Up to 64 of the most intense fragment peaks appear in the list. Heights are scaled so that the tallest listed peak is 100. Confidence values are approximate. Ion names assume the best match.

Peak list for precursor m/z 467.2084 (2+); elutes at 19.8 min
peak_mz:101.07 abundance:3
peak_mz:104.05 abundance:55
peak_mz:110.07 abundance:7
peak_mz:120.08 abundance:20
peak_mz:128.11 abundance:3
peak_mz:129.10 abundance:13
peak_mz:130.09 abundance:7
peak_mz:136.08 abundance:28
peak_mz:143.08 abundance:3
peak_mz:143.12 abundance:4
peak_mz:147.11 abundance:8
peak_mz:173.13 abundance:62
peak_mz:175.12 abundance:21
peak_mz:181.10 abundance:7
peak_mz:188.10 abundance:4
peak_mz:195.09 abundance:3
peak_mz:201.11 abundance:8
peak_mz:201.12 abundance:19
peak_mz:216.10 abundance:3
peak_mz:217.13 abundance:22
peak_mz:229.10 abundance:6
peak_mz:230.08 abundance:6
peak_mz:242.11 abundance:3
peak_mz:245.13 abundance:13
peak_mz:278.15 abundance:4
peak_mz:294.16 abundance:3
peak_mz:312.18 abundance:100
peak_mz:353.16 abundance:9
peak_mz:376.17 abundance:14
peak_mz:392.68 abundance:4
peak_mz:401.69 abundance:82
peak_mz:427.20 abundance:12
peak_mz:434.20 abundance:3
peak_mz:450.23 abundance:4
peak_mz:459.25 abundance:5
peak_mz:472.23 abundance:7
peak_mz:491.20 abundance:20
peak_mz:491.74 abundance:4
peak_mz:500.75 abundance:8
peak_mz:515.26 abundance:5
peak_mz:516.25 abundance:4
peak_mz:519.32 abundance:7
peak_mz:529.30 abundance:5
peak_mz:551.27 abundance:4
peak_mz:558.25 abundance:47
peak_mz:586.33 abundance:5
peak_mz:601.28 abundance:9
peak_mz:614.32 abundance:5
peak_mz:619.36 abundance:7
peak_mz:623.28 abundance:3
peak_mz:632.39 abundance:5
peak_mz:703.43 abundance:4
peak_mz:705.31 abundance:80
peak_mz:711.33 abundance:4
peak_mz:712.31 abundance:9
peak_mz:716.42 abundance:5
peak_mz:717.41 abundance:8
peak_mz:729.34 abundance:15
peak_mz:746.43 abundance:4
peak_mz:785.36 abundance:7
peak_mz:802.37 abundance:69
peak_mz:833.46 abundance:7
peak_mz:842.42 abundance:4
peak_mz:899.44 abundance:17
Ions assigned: 175.12 -> y1 +R, 312.18 -> y2 +H, 427.20 -> y3 +D, 558.25 -> y4 +M, 705.31 -> y5 +F, 353.16 -> y5++, 802.37 -> y6 +P, 401.69 -> y6++, 229.10 -> b2 +MP, 376.17 -> b3 +F, 294.16 -> y2-H2O, 392.68 -> y6-H2O++, 201.11 -> a2, 217.13 -> PF-CO internal, 245.13 -> PF internal, 491.20 -> PFMD internal, 104.05 -> immonium M, 110.07 -> immonium H, 120.08 -> immonium F
Possible sequences: {"MPFMDHR": "99%"}
Modified residues: none
Precursor mass error: +2.7 ppm
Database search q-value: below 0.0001
Precursor neutral mass: 932.402 Da
Likely also present: SLVTTGIQEGHMK/3 at m/z 467.58, with 147.11 -> y1, 201.12 -> b2, 278.15 -> y2, 472.23 -> y4, 601.28 -> y5, 729.34 -> y6, 842.42 -> y7, 899.44 -> y8

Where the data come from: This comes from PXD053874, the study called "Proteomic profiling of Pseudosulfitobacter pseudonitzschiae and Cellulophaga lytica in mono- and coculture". The study covers Cellulophaga lytica and Pseudosulfitobacter pseudonitzschiae. Conditions of this sample: material: cells from agar colonies; medium: RMAR agar (1.2% agar). Proteins were digested with trypsin. Mass spectrometer Orbitrap Exploris 480, fragmentation HCD.